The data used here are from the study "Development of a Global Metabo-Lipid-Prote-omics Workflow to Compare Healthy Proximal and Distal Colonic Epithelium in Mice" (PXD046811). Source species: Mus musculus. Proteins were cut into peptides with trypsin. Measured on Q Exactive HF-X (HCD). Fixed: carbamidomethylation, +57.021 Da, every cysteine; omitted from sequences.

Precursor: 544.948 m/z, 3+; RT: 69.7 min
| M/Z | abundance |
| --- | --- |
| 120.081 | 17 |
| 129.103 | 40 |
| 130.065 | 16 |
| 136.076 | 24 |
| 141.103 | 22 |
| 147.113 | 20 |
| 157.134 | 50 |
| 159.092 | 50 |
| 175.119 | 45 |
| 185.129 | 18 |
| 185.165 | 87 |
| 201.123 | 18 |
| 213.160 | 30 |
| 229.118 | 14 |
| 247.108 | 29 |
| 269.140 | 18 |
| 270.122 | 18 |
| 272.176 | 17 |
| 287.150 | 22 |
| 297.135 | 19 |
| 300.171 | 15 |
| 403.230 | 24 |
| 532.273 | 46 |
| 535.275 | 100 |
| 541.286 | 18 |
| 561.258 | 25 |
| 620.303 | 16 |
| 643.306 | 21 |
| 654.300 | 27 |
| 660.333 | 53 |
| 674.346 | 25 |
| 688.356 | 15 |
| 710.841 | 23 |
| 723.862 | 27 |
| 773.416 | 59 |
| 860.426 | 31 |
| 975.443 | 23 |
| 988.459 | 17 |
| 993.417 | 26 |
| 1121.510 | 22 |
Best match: VIIWKEEN[+0.9840]GTWEK
ID confidence: strong, 95%
Runners-up: none close
Modified residues: deamidation on N8
Chemical formula: C76H113N17O23
Theoretical neutral mass: 1631.8195 Da
Intensity explained: 31%
Backbone bonds with an ion: 6 of 12
Source protein: Protein SEC13 homolog (Sec13, Q9D1M0)
Position in protein: 83-95
Observed mass: 1631.822 Da
Order not shown by the fragments: V1-I2, E6-N8, G9-E12
Interpreted peaks: 129.103: y_1-H2O; 147.113: y_1; 159.092: imm(W); 185.165: a_2; 213.160: b_2; 561.258: y_9++; 620.303: y_5; 654.300: y_10++; 710.841: y_11++; 993.417: y_8; 1121.510: y_9